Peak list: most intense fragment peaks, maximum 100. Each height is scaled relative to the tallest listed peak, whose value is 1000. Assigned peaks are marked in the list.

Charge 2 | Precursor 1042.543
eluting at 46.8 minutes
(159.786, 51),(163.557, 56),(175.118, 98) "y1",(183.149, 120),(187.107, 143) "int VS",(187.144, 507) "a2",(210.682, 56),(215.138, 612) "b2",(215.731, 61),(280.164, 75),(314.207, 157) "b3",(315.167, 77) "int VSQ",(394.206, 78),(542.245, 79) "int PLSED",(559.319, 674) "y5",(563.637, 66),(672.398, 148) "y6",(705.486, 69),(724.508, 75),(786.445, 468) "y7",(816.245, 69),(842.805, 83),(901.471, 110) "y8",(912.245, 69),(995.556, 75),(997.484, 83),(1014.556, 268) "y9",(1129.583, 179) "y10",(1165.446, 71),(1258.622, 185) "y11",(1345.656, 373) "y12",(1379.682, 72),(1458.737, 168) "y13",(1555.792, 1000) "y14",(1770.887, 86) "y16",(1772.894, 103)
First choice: TIVSQPLSEDLDNIPSLSR (prob. 99%)
Chemical formula: C89H150N24O33 | Calculated mass: 2083.0797 Da | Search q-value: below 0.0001 | Protein: Two component transcriptional regulator, LuxR family (Fjoh_0559, A5FMH2) | Position in protein: 134-152 | Organism: Flavobacterium johnsoniae | Neutral mass: 2083.071 Da | Order not fixed by the main ion series: T1-I2, S4-Q5, P15-S18

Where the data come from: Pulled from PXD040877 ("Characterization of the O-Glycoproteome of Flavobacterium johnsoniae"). Species sampled: Flavobacterium johnsoniae UW101. Recorded for this sample: strain: UW101; extract: SDS-PAGE gel bands, trypsin digest. The protease here was trypsin. Measurements were performed with Orbitrap Fusion Lumos as the instrument.